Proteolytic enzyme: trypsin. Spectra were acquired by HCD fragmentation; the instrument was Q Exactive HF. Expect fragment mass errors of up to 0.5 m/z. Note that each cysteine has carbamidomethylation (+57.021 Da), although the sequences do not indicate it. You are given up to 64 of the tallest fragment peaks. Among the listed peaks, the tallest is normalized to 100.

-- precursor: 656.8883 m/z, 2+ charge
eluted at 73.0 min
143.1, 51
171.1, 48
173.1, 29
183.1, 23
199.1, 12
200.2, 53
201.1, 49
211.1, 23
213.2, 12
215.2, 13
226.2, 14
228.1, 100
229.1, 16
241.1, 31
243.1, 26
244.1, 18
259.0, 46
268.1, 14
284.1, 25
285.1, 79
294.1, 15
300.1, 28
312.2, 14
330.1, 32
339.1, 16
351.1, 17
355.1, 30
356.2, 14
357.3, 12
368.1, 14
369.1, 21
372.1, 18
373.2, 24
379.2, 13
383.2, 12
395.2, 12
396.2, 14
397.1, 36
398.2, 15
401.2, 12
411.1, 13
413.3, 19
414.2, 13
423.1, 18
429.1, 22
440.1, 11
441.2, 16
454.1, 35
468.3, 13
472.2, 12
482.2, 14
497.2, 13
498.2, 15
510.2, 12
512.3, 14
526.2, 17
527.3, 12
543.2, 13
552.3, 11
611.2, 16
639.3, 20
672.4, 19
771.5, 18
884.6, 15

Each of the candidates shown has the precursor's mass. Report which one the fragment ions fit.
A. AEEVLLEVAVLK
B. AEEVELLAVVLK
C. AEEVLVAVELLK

Candidate C, AEEVLVAVELLK. Tally of matched b and y ions: 5 for A, 4 for B and 7 for C.

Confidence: 99%
Peak labels: 330.1 = b3, 173.1 = a2, 243.1 = y2-NH3, 373.2 = y3, 183.1 = b2-H2O, 429.1 = b4, 672.4 = y6, 771.5 = y7, 884.6 = y8, 312.2 = b3-H2O, 411.1 = b4-H2O, 401.2 = a4